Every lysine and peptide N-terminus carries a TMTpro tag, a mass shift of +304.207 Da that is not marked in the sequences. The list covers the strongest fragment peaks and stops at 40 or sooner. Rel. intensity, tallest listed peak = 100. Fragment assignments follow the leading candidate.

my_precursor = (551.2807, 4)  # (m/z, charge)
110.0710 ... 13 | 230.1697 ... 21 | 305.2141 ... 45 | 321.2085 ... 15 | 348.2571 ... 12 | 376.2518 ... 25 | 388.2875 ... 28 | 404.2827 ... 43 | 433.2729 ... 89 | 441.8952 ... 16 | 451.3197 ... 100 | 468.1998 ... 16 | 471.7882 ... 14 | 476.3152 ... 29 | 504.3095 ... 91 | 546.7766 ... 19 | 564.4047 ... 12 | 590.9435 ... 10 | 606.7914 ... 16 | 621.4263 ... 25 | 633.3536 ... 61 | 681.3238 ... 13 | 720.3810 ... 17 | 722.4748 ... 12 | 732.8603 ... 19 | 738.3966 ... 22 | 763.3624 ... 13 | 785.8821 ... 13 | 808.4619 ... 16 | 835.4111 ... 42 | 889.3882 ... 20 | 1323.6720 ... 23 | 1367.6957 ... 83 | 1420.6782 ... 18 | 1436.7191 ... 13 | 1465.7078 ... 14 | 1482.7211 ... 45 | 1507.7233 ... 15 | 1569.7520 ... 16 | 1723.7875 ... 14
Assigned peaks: none made
Putative peptide: no reliable match
Observed mass: 2201.094 Da

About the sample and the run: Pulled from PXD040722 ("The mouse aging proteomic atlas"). Species: Mus musculus. Sample conditions: strain: C57BL/6J; genotype: wild type; mixed in run: ages 6, 15, 24 and 30 months. Digestion: trypsin. Mass spectrometer used: Orbitrap Fusion Lumos.